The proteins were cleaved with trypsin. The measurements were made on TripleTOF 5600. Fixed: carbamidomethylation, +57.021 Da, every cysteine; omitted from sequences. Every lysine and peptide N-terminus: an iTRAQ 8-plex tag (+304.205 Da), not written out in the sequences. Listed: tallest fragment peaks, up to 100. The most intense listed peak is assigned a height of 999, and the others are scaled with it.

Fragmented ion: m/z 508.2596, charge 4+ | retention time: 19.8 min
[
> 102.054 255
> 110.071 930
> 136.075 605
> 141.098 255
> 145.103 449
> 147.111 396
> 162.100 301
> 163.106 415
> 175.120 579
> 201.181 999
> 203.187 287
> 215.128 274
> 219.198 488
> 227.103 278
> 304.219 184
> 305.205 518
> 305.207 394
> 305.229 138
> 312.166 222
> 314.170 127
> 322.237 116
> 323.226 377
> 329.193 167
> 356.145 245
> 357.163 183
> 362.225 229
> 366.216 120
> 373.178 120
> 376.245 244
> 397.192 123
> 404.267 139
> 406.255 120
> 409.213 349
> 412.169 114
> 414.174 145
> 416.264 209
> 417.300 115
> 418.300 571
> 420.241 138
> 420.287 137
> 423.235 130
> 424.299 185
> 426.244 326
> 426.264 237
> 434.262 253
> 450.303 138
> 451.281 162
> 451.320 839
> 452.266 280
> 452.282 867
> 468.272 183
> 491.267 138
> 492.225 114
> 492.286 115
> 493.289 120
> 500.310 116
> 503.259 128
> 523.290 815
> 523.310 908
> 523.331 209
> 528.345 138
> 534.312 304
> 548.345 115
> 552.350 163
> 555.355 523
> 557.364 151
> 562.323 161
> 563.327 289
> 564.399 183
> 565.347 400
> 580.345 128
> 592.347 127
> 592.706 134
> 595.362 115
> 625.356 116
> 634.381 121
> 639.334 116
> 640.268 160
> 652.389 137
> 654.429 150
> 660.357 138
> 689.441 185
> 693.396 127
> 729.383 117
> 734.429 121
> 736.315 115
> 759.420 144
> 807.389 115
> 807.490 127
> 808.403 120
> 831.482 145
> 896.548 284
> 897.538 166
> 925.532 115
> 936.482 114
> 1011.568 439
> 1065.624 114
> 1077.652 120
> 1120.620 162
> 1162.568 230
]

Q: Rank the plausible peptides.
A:
* FISSEPEEFHPPPGR: confident

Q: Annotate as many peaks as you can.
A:
175.12	y1
329.19	y3
426.24	y4
523.29	y5
660.36	y6
936.48	y8
1162.57	y10
452.28	b1
565.35	b2
652.39	b3
312.17	y3-NH3
409.21	y4-NH3
634.38	b3-H2O
424.30	a1
356.15	int(EPE)
414.17	int(EFH)
640.27	int(PEEFH)
102.05	imm E
110.07	imm H

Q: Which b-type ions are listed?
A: b1, b2 and b3.

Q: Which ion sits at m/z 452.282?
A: The ion at m/z 452.282 is b1, corresponding to the first residue (F), charge 1+.